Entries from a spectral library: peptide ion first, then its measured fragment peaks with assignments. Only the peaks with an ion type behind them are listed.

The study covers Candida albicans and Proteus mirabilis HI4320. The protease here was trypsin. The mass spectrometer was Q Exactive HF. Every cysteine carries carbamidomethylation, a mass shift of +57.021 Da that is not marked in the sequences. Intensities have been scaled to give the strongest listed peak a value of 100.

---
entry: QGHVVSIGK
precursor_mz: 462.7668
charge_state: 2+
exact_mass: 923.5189
masses: [204.135, 129.102, 130.087, 306.119, 147.113, 405.189, 503.318, 186.124, 404.252, 168.077, 305.135, 323.146, 504.256, 404.202, 317.218, 187.108, 602.388, 591.291]
heights: [100, 91, 52, 50, 38, 30, 29, 28, 22, 21, 21, 21, 15, 11, 11, 9, 9, 7]
ion: ["y2", "y1-H2O", "y1-NH3", "b3-NH3", "y1", "b4-NH3", "y5", "y2-H2O", "y4", "b2-H2O", "b3-H2O", "b3", "b5-NH3", "b4-H2O", "y3", "y2-NH3", "y6", "b6-NH3"]
Chance of being right: 0.99

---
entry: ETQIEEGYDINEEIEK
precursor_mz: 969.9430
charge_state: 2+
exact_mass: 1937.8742
masses: [341.145, 359.155, 373.136, 213.087, 230.113, 761.369, 136.076, 147.113, 129.102, 244.091, 647.321, 258.145, 518.283, 276.155, 389.240, 989.478, 874.450, 1209.557, 259.092, 215.137, 225.123, 243.133, 130.086, 231.096]
heights: [100, 31, 26, 25, 24, 22, 22, 20, 19, 18, 17, 16, 15, 15, 14, 14, 13, 12, 12, 11, 11, 10, 10, 9]
ion: ["b3-H2O", "b3", "int NEE", "b2-H2O", "int TQ", "y6", "Imm-Y", "y1", "y1-H2O", "int NE", "y5", "y2-H2O", "y4", "y2", "y3", "y8", "y7", "y10", "int EE", "int IE-CO", "int IE-H2O", "int IE", "y1-NH3", "b2"]
Chance of being right: 0.99